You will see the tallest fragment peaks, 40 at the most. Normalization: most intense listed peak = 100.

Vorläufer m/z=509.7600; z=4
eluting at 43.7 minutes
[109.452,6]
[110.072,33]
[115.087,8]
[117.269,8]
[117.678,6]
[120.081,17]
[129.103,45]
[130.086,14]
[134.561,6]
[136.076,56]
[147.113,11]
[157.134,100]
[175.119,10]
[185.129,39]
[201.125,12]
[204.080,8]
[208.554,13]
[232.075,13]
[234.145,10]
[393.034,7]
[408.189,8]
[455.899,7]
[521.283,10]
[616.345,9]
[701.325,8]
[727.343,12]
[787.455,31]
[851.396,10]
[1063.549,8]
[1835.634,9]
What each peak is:
| m/z | ion |
|---|---|
| 147.11 | y1 +K |
| 234.15 | y2 +S |
| 408.19 | y3 +C(pam) |
| 521.28 | y4 +L |
| 851.40 | y7 +SNE |
| 727.34 | y12^2+ |
| 185.13 | b2 +AL |
| 129.10 | y1-18 |
| 130.09 | y1-17 |
| 157.13 | a2 |
| 110.07 | imm. H |
ID: ALADLVHSHIQSNELC(pam)SK
Probability correct: 0.40

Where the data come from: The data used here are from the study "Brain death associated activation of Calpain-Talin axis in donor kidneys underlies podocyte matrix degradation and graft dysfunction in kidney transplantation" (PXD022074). The sample was taken from Homo sapiens. Recorded for this sample: run type: fraction series; material: kidney cortex biopsy, pooled; fraction: gel slice 15. Digestion protease: trypsin. Measurements were performed with Q Exactive HF as the instrument.